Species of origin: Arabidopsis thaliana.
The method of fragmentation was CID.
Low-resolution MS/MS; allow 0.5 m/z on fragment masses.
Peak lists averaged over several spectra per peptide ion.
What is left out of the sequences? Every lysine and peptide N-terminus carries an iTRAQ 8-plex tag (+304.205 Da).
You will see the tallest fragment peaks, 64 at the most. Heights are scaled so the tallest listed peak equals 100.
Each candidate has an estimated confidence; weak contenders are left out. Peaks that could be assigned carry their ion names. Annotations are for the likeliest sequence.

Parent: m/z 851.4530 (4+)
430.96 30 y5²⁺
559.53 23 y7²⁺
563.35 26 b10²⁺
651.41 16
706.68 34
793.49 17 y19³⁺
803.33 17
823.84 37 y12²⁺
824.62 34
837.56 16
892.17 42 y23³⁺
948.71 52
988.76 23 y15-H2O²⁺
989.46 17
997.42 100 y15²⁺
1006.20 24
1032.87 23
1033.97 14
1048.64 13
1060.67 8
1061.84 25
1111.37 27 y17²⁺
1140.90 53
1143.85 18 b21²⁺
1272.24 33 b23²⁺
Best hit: GLPASPGAAVGQVVFTAEEAEAWHSQGK
Estimated confidence: fairly high, 90%
Modifications: only the fixed ones; Elemental formula: C138[13C]14H236N40[15N]2O46; Cleavages seen: 8 of 27